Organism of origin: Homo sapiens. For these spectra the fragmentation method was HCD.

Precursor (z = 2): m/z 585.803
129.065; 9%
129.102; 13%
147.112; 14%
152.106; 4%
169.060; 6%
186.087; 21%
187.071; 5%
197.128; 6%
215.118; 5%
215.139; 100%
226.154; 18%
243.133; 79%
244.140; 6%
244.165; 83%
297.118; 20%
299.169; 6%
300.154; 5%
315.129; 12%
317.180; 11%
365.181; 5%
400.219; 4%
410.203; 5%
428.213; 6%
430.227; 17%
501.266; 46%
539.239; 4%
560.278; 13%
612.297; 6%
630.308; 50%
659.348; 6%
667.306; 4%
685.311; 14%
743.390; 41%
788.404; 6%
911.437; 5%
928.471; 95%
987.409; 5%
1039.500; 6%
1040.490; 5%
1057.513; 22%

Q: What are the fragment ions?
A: {"147.112": "y1 +K", "244.165": "y2 +P", "430.227": "y4 +GE", "501.266": "y5 +A", "630.308": "y6 +E", "743.390": "y7 +L", "928.471": "y9 +GQ", "1057.513": "y10 +E", "243.133": "b2 +LE", "300.154": "b3 +G", "428.213": "b4 +Q", "129.102": "y1-H2O", "226.154": "y2-H2O", "612.297": "y6-H2O", "911.437": "y9-NH3", "1039.500": "y10-H2O", "1040.490": "y10-NH3", "410.203": "b4-H2O", "215.139": "a2", "400.219": "a4", "129.065": "internal AG", "169.060": "internal EG-H2O", "186.087": "internal GQ", "187.071": "internal EG", "297.118": "internal EGQ-H2O", "299.169": "internal GQL", "315.129": "internal EGQ"}

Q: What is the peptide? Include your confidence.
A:
- LEGQLEAGEPK: confident, 99%

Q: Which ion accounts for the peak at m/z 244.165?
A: That's y2 at m/z 244.165, in other words the last 2 residues (PK), charge 1+.

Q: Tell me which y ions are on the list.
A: y1, y2, y4, y5, y6, y7, y9 and y10.